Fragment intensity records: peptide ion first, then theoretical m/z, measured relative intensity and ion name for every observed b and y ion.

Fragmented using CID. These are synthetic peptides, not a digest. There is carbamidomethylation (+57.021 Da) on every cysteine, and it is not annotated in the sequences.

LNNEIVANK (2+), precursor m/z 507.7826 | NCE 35
> 147.113 10 [y(1)+],
> 228.134 300 [b(2)+],
> 261.156 160 [y(2)+],
> 332.193 480 [y(3)+],
> 342.177 60 [b(3)+],
> 394.219 50 [y(7)++],
> 431.261 579 [y(4)+],
> 451.241 120 [y(8)++],
> 471.220 280 [b(4)+],
> 544.345 509 [y(5)+],
> 584.304 220 [b(5)+],
> 673.388 230 [y(6)+],
> 683.372 250 [b(6)+],
> 754.409 80 [b(7)+],
> 787.431 999 [y(7)+],
> 868.452 60 [b(8)+],
> 901.474 150 [y(8)+]

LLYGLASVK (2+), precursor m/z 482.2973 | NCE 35
> 227.175 240 [b(2)+],
> 333.213 20 [y(3)+],
> 369.213 70 [y(7)++],
> 390.239 50 [b(3)+],
> 404.250 40 [y(4)+],
> 425.755 10 [y(8)++],
> 447.260 30 [b(4)+],
> 517.334 20 [y(5)+],
> 560.344 30 [b(5)+],
> 574.356 130 [y(6)+],
> 631.381 20 [b(6)+],
> 737.419 999 [y(7)+],
> 817.482 10 [b(8)+],
> 850.503 30 [y(8)+]

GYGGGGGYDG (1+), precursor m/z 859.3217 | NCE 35
> 335.135 20 [b(4)+],
> 354.130 30 [y(3)+],
> 392.156 80 [b(5)+],
> 411.151 10 [y(4)+],
> 449.178 230 [b(6)+],
> 468.173 90 [y(5)+],
> 506.199 80 [b(7)+],
> 525.194 120 [y(6)+],
> 582.215 180 [y(7)+],
> 639.237 859 [y(8)+],
> 669.263 300 [b(8)+],
> 784.290 999 [b(9)+],
> 802.300 30 [y(9)+]

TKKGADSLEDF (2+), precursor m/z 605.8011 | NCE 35
> 230.150 40 [b(2)+],
> 281.113 100 [y(2)+],
> 344.685 10 [b(7)++],
> 358.245 20 [b(3)+],
> 401.227 30 [b(8)++],
> 410.156 40 [y(3)+],
> 415.266 20 [b(4)+],
> 465.748 180 [b(9)++],
> 486.303 40 [b(5)+],
> 491.230 40 [y(9)++],
> 523.240 999 [y(4)+],
> 555.277 50 [y(10)++],
> 688.362 50 [b(7)+],
> 725.299 10 [y(6)+],
> 801.446 100 [b(8)+],
> 853.357 30 [y(8)+],
> 930.489 240 [b(9)+],
> 981.452 140 [y(9)+],
> 1045.516 60 [b(10)+]